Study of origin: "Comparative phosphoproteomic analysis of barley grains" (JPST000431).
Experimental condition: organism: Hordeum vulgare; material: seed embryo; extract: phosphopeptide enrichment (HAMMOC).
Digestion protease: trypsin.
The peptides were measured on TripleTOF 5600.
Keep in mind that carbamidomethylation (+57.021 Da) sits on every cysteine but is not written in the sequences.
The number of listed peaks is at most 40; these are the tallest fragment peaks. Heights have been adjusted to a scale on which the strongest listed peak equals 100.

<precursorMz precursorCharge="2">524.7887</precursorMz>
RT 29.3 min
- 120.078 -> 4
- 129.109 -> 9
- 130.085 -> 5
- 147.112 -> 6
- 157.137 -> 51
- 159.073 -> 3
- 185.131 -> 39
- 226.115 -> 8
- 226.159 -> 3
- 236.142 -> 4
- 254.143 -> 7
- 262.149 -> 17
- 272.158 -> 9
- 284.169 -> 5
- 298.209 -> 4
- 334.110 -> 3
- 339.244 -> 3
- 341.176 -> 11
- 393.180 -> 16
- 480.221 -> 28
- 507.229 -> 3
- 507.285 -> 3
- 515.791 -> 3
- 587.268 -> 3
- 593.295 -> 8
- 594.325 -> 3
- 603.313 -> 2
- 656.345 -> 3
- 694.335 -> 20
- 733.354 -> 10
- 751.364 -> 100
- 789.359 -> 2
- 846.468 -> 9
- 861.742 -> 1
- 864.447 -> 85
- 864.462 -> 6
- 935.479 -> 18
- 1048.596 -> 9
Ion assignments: 130.085 [y1-NH3] | 147.112 [y1] | 157.137 [a2] | 185.131 [b2] | 272.158 [internal IGT] | 298.209 [b3] | 393.180 [y3] | 480.221 [y4] | 515.791 [prec-H2O^2] | 593.295 [y5] | 694.335 [y6] | 733.354 [y7-H2O] | 751.364 [y7] | 864.447 [y8] | 935.479 [y9]
Match: LAIGTLSMDK [firm]
Mods: none
Molecular formula: C45H81N11O15S
Intensity explained: 77%
Bonds covered: 8 of 9
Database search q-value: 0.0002
Neutral mass: 1047.563 Da
Stretches of unproven order: M8-D9